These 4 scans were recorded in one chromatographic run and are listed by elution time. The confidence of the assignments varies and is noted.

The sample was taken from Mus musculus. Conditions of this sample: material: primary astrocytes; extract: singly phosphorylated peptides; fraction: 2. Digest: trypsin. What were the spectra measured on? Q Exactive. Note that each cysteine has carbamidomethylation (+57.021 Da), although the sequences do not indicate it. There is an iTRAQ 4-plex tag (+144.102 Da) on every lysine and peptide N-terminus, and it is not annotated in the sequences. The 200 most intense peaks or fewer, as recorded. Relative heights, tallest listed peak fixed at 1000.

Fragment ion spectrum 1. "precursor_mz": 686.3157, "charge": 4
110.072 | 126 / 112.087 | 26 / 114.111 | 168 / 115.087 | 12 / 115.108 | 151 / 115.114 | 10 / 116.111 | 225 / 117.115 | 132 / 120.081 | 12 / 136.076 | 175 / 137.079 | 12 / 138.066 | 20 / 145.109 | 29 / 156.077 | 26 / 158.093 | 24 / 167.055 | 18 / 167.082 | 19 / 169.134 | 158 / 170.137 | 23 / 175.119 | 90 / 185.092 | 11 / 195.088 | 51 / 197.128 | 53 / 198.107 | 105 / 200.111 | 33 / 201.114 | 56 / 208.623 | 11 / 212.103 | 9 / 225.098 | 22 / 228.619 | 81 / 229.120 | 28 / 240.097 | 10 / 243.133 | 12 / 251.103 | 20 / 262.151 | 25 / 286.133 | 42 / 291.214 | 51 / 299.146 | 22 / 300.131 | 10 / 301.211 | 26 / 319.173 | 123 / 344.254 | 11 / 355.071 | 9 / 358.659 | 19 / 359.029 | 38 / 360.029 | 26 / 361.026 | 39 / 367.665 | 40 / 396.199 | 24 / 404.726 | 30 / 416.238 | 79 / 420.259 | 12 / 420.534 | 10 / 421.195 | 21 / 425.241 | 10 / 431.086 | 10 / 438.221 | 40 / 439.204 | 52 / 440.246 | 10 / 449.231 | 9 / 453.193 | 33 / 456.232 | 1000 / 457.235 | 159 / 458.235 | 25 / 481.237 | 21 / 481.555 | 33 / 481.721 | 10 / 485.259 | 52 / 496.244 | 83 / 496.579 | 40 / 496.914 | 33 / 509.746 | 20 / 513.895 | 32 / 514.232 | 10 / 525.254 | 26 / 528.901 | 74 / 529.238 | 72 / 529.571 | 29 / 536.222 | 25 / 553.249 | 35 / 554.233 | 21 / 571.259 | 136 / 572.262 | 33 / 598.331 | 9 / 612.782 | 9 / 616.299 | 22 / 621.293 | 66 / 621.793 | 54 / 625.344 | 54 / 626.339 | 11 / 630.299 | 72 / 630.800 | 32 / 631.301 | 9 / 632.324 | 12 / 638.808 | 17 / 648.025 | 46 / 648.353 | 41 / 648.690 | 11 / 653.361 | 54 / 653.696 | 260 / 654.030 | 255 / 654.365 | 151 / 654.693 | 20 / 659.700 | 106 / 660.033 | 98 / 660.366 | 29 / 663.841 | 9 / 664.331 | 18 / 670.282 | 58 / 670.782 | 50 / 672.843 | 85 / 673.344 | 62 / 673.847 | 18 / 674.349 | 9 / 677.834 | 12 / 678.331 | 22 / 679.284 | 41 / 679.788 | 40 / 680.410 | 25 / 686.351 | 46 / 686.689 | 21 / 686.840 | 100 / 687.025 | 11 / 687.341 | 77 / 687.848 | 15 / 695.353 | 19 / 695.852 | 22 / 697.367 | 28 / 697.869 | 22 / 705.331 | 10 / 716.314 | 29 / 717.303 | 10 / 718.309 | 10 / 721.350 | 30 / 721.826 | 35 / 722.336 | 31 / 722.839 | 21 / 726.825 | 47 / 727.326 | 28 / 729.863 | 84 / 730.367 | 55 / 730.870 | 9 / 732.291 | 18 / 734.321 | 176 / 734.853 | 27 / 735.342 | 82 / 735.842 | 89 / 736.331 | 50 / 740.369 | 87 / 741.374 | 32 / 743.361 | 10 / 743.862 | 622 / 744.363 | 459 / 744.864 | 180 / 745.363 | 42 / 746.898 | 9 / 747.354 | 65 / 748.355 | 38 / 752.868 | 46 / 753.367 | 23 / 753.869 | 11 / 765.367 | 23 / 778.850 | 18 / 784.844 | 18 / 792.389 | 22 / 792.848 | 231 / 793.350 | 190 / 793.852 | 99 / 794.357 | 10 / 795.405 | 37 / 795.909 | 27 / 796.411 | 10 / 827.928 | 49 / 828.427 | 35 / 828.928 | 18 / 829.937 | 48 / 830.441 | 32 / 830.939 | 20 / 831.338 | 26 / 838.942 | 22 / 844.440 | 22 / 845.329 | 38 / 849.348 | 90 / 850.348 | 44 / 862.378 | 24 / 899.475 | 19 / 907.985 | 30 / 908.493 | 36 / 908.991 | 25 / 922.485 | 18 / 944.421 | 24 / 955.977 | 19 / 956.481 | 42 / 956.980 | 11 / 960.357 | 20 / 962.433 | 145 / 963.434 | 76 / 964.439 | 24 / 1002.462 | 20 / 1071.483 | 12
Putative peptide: RDS(ph)FDDRGPSLNPVLDYDHGSR, probability 99%
Peak identities: 175.119 [y1+], 262.151 [y2+], 319.173 [y3+], 456.232 [y4+], 228.619 [y4++], 571.259 [y5+], 286.133 [y5++], 734.321 [y6+], 367.665 [y6++], 849.348 [y7+], 962.433 [y8+], 481.721 [y8++], 301.211 [b1+], 416.238 [b2+], 208.623 [b2++], 845.329 [b5+], 960.357 [b6+], 679.284 [b10++], 453.193 [b10+++], 792.848 [b12++], 528.901 [b12+++], 158.093 [y1-NH3+], 438.221 [y4-H2O+], 439.204 [y4-NH3+], 553.249 [y5-H2O+], 554.233 [y5-NH3+], 716.314 [y6-H2O+], 358.659 [y6-H2O++], 831.338 [y7-H2O+], 944.421 [y8-H2O+], 200.111 [b2-NH3++], 485.259 [b3-H3PO4+], 243.133 [b3-H3PO4++], 632.324 [b4-H3PO4+], 747.354 [b5-H3PO4+], 862.378 [b6-H3PO4+], 509.746 [b7-H3PO4++], 630.299 [b10-H3PO4++], 670.282 [b10-H2O++], 726.825 [b11-H2O++], 743.862 [b12-H3PO4++], 792.389 [b13-H3PO4++], 955.977 [b16-H3PO4++], 167.082 [internal PS-H2O], 169.134 [internal PV-CO], 185.092 [internal PS], 195.088 [internal HG], 197.128 [internal PV], 212.103 [internal NP], 229.120 [internal LD], 425.241 [internal PVLD], 110.072 [H immonium], 112.087 [R-NH3 immonium], 120.081 [F immonium], 136.076 [Y immonium], 145.109 [tag ion], 114.111 [tag reporter], 115.108 [tag reporter], 115.114 [tag reporter], 116.111 [tag reporter], 117.115 [tag reporter], 137.079 [Y immonium iso1], 170.137 [internal PV-CO iso1], 457.235 [y4+ iso1], 458.235 [y4+ iso2], 529.238 [b12+++ iso1], 529.571 [b12+++ iso2], 572.262 [y5+ iso1], 630.800 [b10-H3PO4++ iso1], 631.301 [b10-H3PO4++ iso2], 670.782 [b10-H2O++ iso1], 679.788 [b10++ iso1], 727.326 [b11-H2O++ iso1], 744.363 [b12-H3PO4++ iso1], 744.864 [b12-H3PO4++ iso2], 745.363 [b12-H3PO4++ iso3], 748.355 [b5-H3PO4+ iso1], 793.350 [b12++ iso1], 793.852 [b12++ iso2], 794.357 [b12++ iso3], 850.348 [y7+ iso1], 956.481 [b16-H3PO4++ iso1], 956.980 [b16-H3PO4++ iso2], 963.434 [y8+ iso1], 964.439 [y8+ iso2]

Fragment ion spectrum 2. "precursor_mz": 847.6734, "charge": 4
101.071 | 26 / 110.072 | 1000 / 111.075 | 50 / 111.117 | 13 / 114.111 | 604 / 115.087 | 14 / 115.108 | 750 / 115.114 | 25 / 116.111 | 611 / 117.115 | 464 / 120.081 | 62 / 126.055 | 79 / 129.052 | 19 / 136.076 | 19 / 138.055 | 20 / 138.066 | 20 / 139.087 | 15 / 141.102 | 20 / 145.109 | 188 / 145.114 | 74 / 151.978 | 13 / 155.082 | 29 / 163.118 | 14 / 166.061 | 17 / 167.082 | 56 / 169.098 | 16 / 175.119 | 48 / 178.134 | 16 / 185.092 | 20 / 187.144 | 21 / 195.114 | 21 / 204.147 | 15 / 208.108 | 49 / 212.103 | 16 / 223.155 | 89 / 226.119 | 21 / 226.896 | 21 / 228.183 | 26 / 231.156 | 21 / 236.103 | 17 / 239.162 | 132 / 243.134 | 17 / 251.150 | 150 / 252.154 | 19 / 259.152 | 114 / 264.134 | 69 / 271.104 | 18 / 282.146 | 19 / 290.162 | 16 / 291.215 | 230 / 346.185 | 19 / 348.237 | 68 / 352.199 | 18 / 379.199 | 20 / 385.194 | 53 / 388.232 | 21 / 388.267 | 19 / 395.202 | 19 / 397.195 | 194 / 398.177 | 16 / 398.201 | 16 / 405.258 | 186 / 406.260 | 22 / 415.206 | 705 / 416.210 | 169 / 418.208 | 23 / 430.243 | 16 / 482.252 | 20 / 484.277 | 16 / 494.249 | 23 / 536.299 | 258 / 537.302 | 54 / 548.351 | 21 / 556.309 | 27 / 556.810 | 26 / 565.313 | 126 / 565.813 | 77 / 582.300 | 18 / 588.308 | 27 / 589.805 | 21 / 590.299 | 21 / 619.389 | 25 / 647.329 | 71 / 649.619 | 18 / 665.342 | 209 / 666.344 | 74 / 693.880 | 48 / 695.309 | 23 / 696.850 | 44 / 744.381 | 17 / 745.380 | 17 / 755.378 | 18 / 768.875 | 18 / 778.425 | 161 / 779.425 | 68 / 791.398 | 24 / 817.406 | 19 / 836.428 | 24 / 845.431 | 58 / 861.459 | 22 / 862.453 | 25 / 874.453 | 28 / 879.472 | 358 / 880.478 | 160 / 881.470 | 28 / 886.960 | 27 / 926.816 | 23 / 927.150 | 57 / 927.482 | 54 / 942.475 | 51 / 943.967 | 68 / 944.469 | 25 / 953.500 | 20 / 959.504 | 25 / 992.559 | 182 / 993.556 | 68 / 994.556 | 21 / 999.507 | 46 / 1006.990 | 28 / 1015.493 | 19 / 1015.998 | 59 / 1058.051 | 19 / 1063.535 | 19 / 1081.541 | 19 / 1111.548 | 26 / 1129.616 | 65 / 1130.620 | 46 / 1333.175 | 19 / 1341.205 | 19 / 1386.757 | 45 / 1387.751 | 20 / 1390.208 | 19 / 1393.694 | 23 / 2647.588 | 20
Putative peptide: NSS(ph)PPPSPNKNNNAVDSGIHLTIEMNK, probability 95%
Peak identities: 291.215 [y1+], 405.258 [y2+], 536.299 [y3+], 665.342 [y4+], 778.425 [y5+], 879.472 [y6+], 992.559 [y7+], 1129.616 [y8+], 565.313 [y8++], 1386.757 [y11+], 693.880 [y11++], 1341.205 [y22++], 926.816 [y23+++], 259.152 [b1+], 346.185 [b2+], 388.232 [y2-NH3+], 647.329 [y4-H2O+], 861.459 [y6-H2O+], 862.453 [y6-NH3+], 556.309 [y8-H2O++], 415.206 [b3-H3PO4+], 845.431 [b14-H3PO4++], 231.156 [a1+], 167.082 [internal PS-H2O], 185.092 [internal PS], 195.114 [internal PP], 212.103 [internal PN], 223.155 [internal IH-CO], 243.134 [internal IE], 251.150 [internal IH], 264.134 [internal PPS-H2O], 282.146 [internal PPS], 352.199 [internal HLT], 379.199 [internal PPPS], 395.202 [internal SGIH], 110.072 [H immonium], 145.109 [tag ion], 114.111 [tag reporter], 115.108 [tag reporter], 115.114 [tag reporter], 116.111 [tag reporter], 117.115 [tag reporter], 111.075 [H immonium iso1], 252.154 [internal IH iso1], 406.260 [y2+ iso1], 416.210 [b3-H3PO4+ iso1], 537.302 [y3+ iso1], 556.810 [y8-H2O++ iso1], 565.813 [y8++ iso1], 666.344 [y4+ iso1], 779.425 [y5+ iso1], 880.478 [y6+ iso1], 927.150 [y23+++ iso1], 927.482 [y23+++ iso2], 993.556 [y7+ iso1], 994.556 [y7+ iso2], 1130.620 [y8+ iso1], 1387.751 [y11+ iso1]

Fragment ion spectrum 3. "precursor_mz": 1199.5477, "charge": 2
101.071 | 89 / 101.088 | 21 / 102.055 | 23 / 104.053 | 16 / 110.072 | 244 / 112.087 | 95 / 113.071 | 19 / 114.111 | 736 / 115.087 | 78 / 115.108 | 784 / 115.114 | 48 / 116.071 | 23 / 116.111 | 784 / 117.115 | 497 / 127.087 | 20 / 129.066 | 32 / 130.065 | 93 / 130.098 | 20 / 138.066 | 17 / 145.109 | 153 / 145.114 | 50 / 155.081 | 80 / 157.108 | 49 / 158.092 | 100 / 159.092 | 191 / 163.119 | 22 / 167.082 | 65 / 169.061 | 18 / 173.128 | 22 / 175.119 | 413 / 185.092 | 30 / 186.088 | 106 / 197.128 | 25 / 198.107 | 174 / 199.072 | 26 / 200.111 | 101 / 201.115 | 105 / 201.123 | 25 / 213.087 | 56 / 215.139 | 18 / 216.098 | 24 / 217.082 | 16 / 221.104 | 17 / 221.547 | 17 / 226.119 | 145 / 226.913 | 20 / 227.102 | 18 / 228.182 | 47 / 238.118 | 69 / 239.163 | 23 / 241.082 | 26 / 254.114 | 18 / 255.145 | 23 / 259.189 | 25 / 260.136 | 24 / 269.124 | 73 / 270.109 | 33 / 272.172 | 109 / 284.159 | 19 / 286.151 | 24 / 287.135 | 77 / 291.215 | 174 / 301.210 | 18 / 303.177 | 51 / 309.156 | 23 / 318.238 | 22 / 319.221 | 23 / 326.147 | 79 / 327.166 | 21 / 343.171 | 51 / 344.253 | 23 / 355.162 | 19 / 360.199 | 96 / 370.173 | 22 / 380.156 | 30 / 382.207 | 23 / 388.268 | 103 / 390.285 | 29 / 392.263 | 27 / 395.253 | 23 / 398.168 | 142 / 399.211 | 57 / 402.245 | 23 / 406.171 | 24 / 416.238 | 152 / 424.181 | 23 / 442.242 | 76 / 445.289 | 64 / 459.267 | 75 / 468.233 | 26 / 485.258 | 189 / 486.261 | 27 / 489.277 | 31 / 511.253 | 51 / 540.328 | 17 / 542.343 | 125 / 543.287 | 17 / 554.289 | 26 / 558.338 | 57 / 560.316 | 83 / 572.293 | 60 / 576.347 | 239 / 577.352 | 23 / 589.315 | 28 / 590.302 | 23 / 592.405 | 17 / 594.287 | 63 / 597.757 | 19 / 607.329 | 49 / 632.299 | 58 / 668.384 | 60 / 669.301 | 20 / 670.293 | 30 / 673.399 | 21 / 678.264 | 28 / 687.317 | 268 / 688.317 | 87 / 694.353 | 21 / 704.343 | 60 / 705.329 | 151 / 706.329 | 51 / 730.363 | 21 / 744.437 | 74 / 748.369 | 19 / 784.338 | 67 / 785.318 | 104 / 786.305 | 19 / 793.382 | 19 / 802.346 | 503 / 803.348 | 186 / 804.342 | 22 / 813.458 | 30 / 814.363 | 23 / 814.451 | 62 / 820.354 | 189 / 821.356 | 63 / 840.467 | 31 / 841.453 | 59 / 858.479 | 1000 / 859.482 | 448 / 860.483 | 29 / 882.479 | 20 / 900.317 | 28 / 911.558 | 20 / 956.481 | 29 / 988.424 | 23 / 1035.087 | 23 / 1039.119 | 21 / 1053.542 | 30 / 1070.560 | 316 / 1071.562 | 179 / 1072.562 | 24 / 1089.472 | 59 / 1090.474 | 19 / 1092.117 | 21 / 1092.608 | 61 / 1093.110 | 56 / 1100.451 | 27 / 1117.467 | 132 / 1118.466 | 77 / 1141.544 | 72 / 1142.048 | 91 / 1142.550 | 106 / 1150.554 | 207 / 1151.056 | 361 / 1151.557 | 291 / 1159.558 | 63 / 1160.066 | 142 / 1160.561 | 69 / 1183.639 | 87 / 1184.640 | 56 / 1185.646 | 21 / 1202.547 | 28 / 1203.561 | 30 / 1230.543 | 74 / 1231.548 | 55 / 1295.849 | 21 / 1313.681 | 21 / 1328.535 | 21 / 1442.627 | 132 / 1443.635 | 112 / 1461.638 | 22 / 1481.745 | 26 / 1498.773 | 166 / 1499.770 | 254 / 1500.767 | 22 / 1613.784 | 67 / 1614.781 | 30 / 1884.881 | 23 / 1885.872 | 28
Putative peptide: RDS(ph)SDDWEIPDGQITVGQR, probability 60% / RDSS(ph)DDWEIPDGQITVGQR, probability 40%
Peak identities for the leading candidate: 175.119 [y1+], 303.177 [y2+], 360.199 [y3+], 459.267 [y4+], 560.316 [y5+], 673.399 [y6+], 858.479 [y8+], 1070.560 [y10+], 1183.639 [y11+], 1498.773 [y13+], 1613.784 [y14+], 301.210 [b1+], 416.238 [b2+], 900.317 [b6+], 1328.535 [b9+], 157.108 [y1-H2O+], 158.092 [y1-NH3+], 286.151 [y2-NH3+], 343.171 [y3-NH3+], 442.242 [y4-NH3+], 543.287 [y5-NH3+], 840.467 [y8-H2O+], 841.453 [y8-NH3+], 956.481 [y9-NH3+], 1053.542 [y10-NH3+], 1481.745 [y13-NH3+], 1884.881 [y17-H3PO4+], 399.211 [b2-NH3+], 485.258 [b3-H3PO4+], 572.293 [b4-H3PO4+], 687.317 [b5-H3PO4+], 802.346 [b6-H3PO4+], 988.424 [b7-H3PO4+], 1117.467 [b8-H3PO4+], 1230.543 [b9-H3PO4+], 1442.627 [b11-H3PO4+], 814.363 [b13-H3PO4++], 1150.554 [parent-H3PO4++], 173.128 [internal TV-CO], 185.092 [internal PD-CO], 186.088 [internal GQ], 197.128 [internal IT-H2O], 201.123 [internal TV], 213.087 [internal PD], 215.139 [internal IT], 270.109 [internal PDG], 398.168 [internal PDGQ], 511.253 [internal PDGQI], 101.071 [Q immonium], 102.055 [E immonium], 112.087 [R-NH3 immonium], 159.092 [W immonium], 145.109 [tag ion], 114.111 [tag reporter], 115.108 [tag reporter], 115.114 [tag reporter], 116.111 [tag reporter], 117.115 [tag reporter], 486.261 [b3-H3PO4+ iso1], 688.317 [b5-H3PO4+ iso1], 803.348 [b6-H3PO4+ iso1], 859.482 [y8+ iso1], 860.483 [y8+ iso2], 1071.562 [y10+ iso1], 1072.562 [y10+ iso2], 1118.466 [b8-H3PO4+ iso1], 1151.056 [parent-H3PO4++ iso1], 1151.557 [parent-H3PO4++ iso2], 1184.640 [y11+ iso1], 1185.646 [y11+ iso2], 1231.548 [b9-H3PO4+ iso1], 1443.635 [b11-H3PO4+ iso1], 1499.770 [y13+ iso1], 1500.767 [y13+ iso2], 1614.781 [y14+ iso1], 1885.872 [y17-H3PO4+ iso1]

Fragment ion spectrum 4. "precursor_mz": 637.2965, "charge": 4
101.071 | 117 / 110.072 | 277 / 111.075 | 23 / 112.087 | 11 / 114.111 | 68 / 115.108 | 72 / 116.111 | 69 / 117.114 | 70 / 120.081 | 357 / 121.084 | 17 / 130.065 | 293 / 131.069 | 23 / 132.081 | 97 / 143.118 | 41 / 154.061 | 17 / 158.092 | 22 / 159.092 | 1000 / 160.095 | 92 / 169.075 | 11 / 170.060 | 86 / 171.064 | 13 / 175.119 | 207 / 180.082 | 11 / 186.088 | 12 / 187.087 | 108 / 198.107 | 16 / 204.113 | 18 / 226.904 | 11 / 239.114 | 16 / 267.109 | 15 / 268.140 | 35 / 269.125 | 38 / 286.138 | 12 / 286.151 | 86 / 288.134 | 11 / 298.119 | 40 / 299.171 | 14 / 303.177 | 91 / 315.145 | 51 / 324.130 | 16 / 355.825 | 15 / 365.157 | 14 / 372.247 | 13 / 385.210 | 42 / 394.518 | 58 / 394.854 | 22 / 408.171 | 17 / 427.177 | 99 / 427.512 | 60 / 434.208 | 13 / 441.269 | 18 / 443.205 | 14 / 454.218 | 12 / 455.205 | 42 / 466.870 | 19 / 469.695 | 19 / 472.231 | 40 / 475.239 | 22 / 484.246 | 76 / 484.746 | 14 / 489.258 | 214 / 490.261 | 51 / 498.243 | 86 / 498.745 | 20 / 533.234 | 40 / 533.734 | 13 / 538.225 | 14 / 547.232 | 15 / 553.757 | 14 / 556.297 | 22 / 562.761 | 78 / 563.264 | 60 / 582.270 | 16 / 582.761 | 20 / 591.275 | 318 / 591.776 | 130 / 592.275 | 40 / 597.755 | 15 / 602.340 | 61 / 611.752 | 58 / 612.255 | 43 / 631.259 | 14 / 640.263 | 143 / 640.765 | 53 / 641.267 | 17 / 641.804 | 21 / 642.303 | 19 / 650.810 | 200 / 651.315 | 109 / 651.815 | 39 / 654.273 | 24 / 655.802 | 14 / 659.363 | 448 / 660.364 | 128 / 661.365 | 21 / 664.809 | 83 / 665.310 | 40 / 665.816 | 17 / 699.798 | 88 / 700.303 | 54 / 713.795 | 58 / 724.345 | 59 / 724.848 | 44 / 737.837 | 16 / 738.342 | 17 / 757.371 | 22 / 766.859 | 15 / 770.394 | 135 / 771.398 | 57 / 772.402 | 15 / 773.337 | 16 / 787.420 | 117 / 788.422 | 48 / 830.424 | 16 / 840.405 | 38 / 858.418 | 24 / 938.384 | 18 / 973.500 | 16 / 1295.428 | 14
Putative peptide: RAS(ph)DSNTHEGFFWQGLWQR, probability 90% / RASDS(ph)NTHEGFFWQGLWQR, probability 5%
Peak identities for the leading candidate: 175.119 [y1+], 303.177 [y2+], 489.258 [y3+], 602.340 [y4+], 659.363 [y5+], 787.420 [y6+], 973.500 [y7+], 372.247 [b2+], 654.273 [b4+], 547.232 [b8++], 365.157 [b8+++], 611.752 [b9++], 408.171 [b9+++], 640.263 [b10++], 427.177 [b10+++], 713.795 [b11++], 158.092 [y1-NH3+], 286.151 [y2-NH3+], 472.231 [y3-NH3+], 770.394 [y6-NH3+], 441.269 [b3-H3PO4+], 556.297 [b4-H3PO4+], 757.371 [b6-H3PO4+], 858.418 [b7-H3PO4+], 938.384 [b7-H2O+], 469.695 [b7-H2O++], 498.243 [b8-H3PO4++], 538.225 [b8-H2O++], 562.761 [b9-H3PO4++], 591.275 [b10-H3PO4++], 631.259 [b10-H2O++], 664.809 [b11-H3PO4++], 738.342 [b12-H3PO4++], 186.088 [internal QG], 239.114 [internal TH], 267.109 [internal HE], 299.171 [internal QGL], 315.145 [internal WQ], 324.130 [internal HEG], 101.071 [Q immonium], 110.072 [H immonium], 112.087 [R-NH3 immonium], 120.081 [F immonium], 159.092 [W immonium], 114.111 [tag reporter], 115.108 [tag reporter], 116.111 [tag reporter], 117.114 [tag reporter], 111.075 [H immonium iso1], 121.084 [F immonium iso1], 160.095 [W immonium iso1], 427.512 [b10+++ iso1], 490.261 [y3+ iso1], 498.745 [b8-H3PO4++ iso1], 563.264 [b9-H3PO4++ iso1], 591.776 [b10-H3PO4++ iso1], 592.275 [b10-H3PO4++ iso2], 612.255 [b9++ iso1], 640.765 [b10++ iso1], 641.267 [b10++ iso2], 660.364 [y5+ iso1], 661.365 [y5+ iso2], 665.310 [b11-H3PO4++ iso1], 665.816 [b11-H3PO4++ iso2], 771.398 [y6-NH3+ iso1], 772.402 [y6-NH3+ iso2], 788.422 [y6+ iso1]